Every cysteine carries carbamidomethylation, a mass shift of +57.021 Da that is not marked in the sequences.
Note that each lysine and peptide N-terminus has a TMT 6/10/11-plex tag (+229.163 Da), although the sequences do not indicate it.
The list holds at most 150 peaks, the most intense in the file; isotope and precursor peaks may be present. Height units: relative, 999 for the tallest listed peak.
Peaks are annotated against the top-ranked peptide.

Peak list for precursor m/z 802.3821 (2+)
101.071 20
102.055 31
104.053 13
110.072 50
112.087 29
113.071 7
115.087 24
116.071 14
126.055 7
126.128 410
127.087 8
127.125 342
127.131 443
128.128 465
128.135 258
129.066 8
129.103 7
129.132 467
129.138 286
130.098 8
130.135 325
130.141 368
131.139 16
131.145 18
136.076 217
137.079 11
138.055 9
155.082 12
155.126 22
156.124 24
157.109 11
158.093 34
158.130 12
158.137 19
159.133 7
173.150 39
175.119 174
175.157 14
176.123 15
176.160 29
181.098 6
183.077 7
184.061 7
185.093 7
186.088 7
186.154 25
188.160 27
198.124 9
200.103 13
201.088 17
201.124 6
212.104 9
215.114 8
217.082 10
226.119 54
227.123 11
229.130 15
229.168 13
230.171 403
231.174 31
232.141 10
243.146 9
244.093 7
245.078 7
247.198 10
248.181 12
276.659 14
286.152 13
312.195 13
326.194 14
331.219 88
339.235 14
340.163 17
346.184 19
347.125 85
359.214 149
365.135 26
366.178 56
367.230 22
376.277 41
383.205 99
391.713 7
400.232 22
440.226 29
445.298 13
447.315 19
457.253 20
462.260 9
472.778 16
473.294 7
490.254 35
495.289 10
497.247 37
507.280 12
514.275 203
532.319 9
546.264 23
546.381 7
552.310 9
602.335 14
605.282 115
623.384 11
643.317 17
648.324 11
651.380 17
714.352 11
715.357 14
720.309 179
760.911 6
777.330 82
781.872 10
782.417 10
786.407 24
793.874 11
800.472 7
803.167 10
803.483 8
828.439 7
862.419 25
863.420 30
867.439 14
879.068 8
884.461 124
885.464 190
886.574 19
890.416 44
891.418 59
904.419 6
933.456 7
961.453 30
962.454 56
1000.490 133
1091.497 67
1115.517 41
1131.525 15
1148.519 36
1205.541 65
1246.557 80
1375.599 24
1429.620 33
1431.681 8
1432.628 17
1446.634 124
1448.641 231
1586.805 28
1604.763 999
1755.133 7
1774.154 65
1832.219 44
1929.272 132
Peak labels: 175.12 -> y1 +R, 400.23 -> y3 +PQ, 457.25 -> y4 +G, 514.28 -> y5 +G, 643.32 -> y6 +E, 714.35 -> y7 +A, 884.46 -> y9 +GL, 359.21 -> b1 +E, 490.25 -> b2 +M, 605.28 -> b3 +D, 720.31 -> b4 +D, 777.33 -> b5 +G, 890.42 -> b6 +L, 961.45 -> b7 +A, 157.11 -> y1-H2O, 158.09 -> y1-NH3, 286.15 -> y2-NH3, 383.21 -> y3-NH3, 440.23 -> y4-NH3, 497.25 -> y5-NH3, 867.44 -> y9-NH3, 331.22 -> a1, 462.26 -> a2, 862.42 -> a6, 933.46 -> a7, 793.87 -> precursor-NH3 2+, 212.10 -> internal GGP, 244.09 -> internal EGG, 340.16 -> internal GGPQ, 101.07 -> imm Q, 102.06 -> imm E, 104.05 -> imm M, 112.09 -> imm R-NH3, 230.17 -> cleaved tag, 126.13 -> reporter ion, 127.13 -> reporter ion, 127.13 -> reporter ion, 128.13 -> reporter ion, 128.14 -> reporter ion, 129.13 -> reporter ion, 129.14 -> reporter ion, 130.14 -> reporter ion, 130.14 -> reporter ion, 131.14 -> reporter ion, 131.15 -> reporter ion, 176.12 -> y1 13C, 231.17 -> cleaved tag 13C
Top hit: EMDDGLAEGGPQR (secure)
Theoretical neutral mass: 1602.7511 Da; Mass error: -0.9 ppm; Matched intensity: 59%; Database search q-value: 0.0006; Protein: Protein lin-37 homolog (LIN37, Q96GY3); Organism: Homo sapiens; Measured neutral mass: 1602.750 Da; Order not shown by the fragments: P11-Q12

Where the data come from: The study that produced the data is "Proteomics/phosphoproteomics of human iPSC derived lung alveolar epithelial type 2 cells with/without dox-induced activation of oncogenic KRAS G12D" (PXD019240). The sample analysed here came from Homo sapiens. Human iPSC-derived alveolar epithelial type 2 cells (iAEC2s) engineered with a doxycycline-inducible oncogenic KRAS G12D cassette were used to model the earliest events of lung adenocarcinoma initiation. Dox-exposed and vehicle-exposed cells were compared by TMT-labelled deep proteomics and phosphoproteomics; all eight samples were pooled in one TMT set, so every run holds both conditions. The digestion used trypsin. The instrument was Q Exactive HF-X. The peak lists were processed by MaxQuant, which moves fragments of known charge to their 1+ m/z.